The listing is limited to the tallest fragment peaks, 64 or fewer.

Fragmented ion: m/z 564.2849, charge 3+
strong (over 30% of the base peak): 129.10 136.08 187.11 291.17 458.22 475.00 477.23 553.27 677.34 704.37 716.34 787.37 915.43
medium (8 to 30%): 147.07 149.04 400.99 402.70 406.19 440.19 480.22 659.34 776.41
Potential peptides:
  SSQHIYAQVISADGSK	99%
Monoisotopic mass: 1689.8322 Da; Mass error: +0.4 ppm; Explained intensity: 68%; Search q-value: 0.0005; Observed mass: 1689.833 Da; Order taken from the database: S1-H4, I10-S11, G14-K16
Peak identities:
ion	m/z
y1-H2O	129.10
Y immonium	136.08
y3	291.17
y4	406.19
b4	440.19
b8²⁺	458.22
y5	477.23
b5	553.27
y7-H2O	659.34
y7	677.34
b6	716.34
y8	776.41
b7	787.37
b8	915.43

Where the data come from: Sample details: material: biological traces on historical clothing; extract: SDS-PAGE single band, trypsin digest. Protein cleavage by trypsin. Instrument = Orbitrap Astral.